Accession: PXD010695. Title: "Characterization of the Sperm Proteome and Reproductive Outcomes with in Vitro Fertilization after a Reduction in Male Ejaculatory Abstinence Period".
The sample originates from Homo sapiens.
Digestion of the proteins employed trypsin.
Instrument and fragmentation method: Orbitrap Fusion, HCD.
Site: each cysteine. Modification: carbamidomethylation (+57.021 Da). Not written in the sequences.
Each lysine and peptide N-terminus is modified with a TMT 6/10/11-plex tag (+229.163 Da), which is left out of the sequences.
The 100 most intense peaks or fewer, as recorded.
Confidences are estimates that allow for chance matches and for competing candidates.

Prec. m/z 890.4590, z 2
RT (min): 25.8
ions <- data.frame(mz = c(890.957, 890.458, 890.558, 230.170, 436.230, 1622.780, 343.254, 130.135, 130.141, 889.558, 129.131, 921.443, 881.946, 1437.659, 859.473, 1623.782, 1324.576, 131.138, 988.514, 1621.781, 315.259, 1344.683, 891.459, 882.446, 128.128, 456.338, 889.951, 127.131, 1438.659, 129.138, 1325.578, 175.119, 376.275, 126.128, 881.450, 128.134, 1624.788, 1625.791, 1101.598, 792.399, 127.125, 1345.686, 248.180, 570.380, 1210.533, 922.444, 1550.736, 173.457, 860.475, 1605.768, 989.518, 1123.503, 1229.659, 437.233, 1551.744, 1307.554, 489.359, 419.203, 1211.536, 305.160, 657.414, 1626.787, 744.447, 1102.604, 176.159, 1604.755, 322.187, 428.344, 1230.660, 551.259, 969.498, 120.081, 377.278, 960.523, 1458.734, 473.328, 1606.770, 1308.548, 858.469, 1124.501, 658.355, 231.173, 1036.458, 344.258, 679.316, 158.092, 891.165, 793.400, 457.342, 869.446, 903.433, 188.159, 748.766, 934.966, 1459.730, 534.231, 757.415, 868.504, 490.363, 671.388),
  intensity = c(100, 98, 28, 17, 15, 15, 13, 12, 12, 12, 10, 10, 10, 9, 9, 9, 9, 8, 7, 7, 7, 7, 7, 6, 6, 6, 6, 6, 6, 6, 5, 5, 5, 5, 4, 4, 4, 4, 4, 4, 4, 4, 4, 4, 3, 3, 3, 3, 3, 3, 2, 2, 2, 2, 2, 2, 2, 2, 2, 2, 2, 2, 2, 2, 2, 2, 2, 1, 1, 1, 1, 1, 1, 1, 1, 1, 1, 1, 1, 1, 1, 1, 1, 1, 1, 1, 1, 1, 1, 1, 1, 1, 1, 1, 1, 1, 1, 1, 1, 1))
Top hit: LINSSDELQDNFR (prob. 99%)
Modified residues: only the fixed ones | Molecular formula: C73[13C]4H123N20[15N]O27 | Calculated monoisotopic mass: 1778.9002 Da | Mass error: +1.8 ppm | Share of listed intensity explained: 79% | Backbone bonds with an ion: 12 of 12 | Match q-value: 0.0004 | Order not shown by the fragments: none
Peak assignments: 890.957 prec++ M+1, 890.458 prec++, 230.170 tag ion, 436.230 y3, 343.254 b1, 130.135 reporter ion, 130.141 reporter ion, 129.131 reporter ion, 921.443 y7, 881.946 prec-NH3++, 1437.659 y12, 859.473 b6, 1324.576 y11, 131.138 reporter ion, 988.514 b7, 315.259 a1, 1344.683 b10, 891.459 prec++ M+2, 882.446 prec-NH3++ M+1, 128.128 reporter ion, 456.338 b2, 127.131 reporter ion, 1438.659 y12 M+1, 129.138 reporter ion, 1325.578 y11 M+1, 175.119 y1, 126.128 reporter ion, 881.450 prec-H2O++, 128.134 reporter ion, 1101.598 b8, 792.399 y6, 127.125 reporter ion, 1345.686 b10 M+1, 570.380 b3, 1210.533 y10, 922.444 y7 M+1, 860.475 b6 M+1, 989.518 b7 M+1, 1123.503 y9, 1229.659 b9, 437.233 y3 M+1, 1307.554 y11-NH3, 419.203 y3-NH3, 1211.536 y10 M+1, 305.160 y2-NH3, 657.414 b4, 744.447 b5, 1102.604 b8 M+1, 322.187 y2, 428.344 a2, 1230.660 b9 M+1, 551.259 y4, 120.081 F immonium, 960.523 a7, 1458.734 b11, 1308.548 y11-NH3 M+1, 1124.501 y9 M+1, 231.173 tag ion M+1, 344.258 b1 M+1, 679.316 y5, 158.092 y1-NH3, 793.400 y6 M+1, 457.342 b2 M+1, 903.433 y7-H2O, 1459.730 b11 M+1, 534.231 y4-NH3